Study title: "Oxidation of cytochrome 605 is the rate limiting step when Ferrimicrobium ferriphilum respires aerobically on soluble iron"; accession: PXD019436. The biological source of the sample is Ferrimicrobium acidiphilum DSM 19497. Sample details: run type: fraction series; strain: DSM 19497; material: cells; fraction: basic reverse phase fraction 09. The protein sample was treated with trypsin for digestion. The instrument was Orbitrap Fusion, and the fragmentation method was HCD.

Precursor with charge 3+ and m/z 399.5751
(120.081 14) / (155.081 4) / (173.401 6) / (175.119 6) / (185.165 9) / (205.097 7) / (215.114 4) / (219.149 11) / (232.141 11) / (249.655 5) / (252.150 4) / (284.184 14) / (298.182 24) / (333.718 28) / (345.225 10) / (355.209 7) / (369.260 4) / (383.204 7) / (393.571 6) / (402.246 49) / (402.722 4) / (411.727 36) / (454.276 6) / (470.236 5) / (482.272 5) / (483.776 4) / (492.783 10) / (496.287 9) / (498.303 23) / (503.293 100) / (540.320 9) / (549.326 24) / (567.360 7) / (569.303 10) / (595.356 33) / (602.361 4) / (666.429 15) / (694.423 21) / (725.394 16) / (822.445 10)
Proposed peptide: VLREPVTGLGR - 0.99
PTMs: none
Elemental formula: C52H93N17O15
Monoisotopic mass: 1195.7037 Da
Mass error: -0.2 ppm
Intensity explained: 69%
Bond coverage: 10 of 10
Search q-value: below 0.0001
Source protein: Large ribosomal subunit protein bL9 (rplI, A0A0D8FVP4)
Protein positions: 4-14
Peptide ends: one end was not made by the enzyme
Marked peaks: 503.293 is y5; 402.246 is y4; 595.356 is b5; 549.326 is y10++; 298.182 is b5++; 498.303 is b4; 694.423 is b6; 666.429 is a6; 232.141 is y2; 345.225 is y3; 492.783 is y9++; 496.287 is int(LREP); 540.320 is y10-H2O++; 185.165 is a2; 383.204 is int(REP); 567.360 is a5; 393.571 is precursor-H2O+++; 175.119 is y1; 249.655 is b4++; 482.272 is int(REPV); 215.114 is y2-NH3; 369.260 is b3; 483.776 is y9-H2O++; 252.150 is y5++; 602.361 is y6